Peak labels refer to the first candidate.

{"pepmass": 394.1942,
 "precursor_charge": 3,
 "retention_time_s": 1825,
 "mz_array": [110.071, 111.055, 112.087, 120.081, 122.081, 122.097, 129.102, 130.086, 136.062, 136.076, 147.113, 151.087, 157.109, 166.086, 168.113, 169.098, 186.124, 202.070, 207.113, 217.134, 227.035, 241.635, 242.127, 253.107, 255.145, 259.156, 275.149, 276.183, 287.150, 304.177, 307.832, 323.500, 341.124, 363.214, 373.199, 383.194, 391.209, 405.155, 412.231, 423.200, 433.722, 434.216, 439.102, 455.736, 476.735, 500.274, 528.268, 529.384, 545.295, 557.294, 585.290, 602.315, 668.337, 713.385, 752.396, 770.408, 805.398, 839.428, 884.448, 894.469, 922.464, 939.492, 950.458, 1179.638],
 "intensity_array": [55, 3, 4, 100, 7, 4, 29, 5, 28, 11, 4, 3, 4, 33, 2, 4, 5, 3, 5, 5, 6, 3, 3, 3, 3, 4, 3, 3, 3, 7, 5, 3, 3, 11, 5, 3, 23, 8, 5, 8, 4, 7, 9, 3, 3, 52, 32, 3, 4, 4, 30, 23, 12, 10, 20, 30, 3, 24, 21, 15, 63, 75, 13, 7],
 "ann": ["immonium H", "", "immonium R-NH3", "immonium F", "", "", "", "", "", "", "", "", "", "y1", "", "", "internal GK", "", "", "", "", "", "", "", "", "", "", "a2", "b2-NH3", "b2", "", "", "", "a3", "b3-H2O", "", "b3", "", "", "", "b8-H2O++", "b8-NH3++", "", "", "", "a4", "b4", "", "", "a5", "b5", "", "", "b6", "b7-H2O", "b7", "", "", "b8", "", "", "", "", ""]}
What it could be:
1) RFSHGKGNMF	confident, 99%
Elemental formula: C52H77N17O13S
Precursor mass error: +0.0 ppm
Cleavages seen: 8 of 9
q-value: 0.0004
Taxon: Homo sapiens
Neutral mass: 1179.561 Da
Residues the ladder does not order: R1-F2

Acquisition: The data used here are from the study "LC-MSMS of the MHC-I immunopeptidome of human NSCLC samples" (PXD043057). The origin of the sample is Homo sapiens. Conditions of this sample: material: lung tumor tissue; clinical group: non-small cell lung carcinoma; extract: MHC class I immunoprecipitation (W6/32), eluted peptides. Protease: none. These spectra were measured on orbitrap.